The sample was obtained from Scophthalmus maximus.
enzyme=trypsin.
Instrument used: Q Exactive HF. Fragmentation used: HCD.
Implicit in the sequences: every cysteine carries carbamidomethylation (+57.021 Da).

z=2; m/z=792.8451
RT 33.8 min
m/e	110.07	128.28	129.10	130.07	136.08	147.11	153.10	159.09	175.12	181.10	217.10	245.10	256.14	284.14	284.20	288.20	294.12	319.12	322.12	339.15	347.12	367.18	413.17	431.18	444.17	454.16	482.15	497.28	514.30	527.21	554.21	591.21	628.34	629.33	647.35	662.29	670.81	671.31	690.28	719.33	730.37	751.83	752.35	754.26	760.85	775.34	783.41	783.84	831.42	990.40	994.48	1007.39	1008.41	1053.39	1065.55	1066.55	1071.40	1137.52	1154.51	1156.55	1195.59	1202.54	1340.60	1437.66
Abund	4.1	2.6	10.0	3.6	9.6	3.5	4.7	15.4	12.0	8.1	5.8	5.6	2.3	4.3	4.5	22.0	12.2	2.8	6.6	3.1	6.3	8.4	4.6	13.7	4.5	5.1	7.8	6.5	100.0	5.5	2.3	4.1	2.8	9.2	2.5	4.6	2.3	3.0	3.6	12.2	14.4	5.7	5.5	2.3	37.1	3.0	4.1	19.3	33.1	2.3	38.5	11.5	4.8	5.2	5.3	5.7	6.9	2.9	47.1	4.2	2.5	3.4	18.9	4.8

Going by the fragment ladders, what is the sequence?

Charge 2+ and m/z 792.8451 put the neutral mass of the precursor at 1583.676 Da.

y series, read from the C-terminus, starting from water plus a proton (19.018):
y1 175.12: +156.10 = R
y2 288.20: +113.08 = L/I
y4 514.30: +226.10 = a mass that would fit E + P
y5 629.33: +115.03 = D
y6 730.37: +101.04 = T
y7 831.42: +101.05 = T
y8 994.48: +163.06 = Y
y9 1154.51: +160.03 = C(+57.02)
y10 1340.60: +186.09 = W
y11 1437.66: +97.06 = P
The last y ion falls 147.02 short of MH+, which corresponds to M(+15.99)

b series | from N-terminus | start H+ (1.007):
b2 245.10: +244.09 = a mass that would fit M(+15.99) + P
b3 431.18: +186.08 = W
b4 591.21: +160.03 = C(+57.02)
b5 754.26: +163.05 = Y
b? 1071.40: +317.14 = a gap, not read here

So far the sequence reads M(+15.99)PWCYTTD[gap 226.10]LR, with masses in place of the unread parts. Read L as L or I.

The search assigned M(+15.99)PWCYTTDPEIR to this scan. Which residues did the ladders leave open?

226.10: PE, 226.095 by calculation
Peptide mass: 1583.675 Da (calculated).

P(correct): 99%
Fragment matches: 175.12 [y1], 288.20 [y2], 514.30 [y4], 629.33 [y5], 730.37 [y6], 831.42 [y7], 994.48 [y8], 1154.51 [y9], 1340.60 [y10], 670.81 [y10 2+], 1437.66 [y11], 719.33 [y11 2+], 245.10 [b2], 431.18 [b3], 591.21 [b4], 754.26 [b5], 1071.40 [b8], 662.29 [y10-NH3 2+], 181.10 [b2-CH4SO], 367.18 [b3-CH4SO], 413.17 [b3-H2O], 527.21 [b4-CH4SO], 690.28 [b5-CH4SO], 1007.39 [b8-CH4SO], 1053.39 [b8-H2O], 217.10 [a2], 760.85 [p-CH4SO 2+], 783.84 [p-H2O 2+], 256.14 [int(PW-CO)], 284.14 [int(PW)], 319.12 [int(WC-CO)], 347.12 [int(WC)], 444.17 [int(PWC)], 136.08 [Y immonium], 159.09 [W immonium], 671.31 [y10 2+ iso1]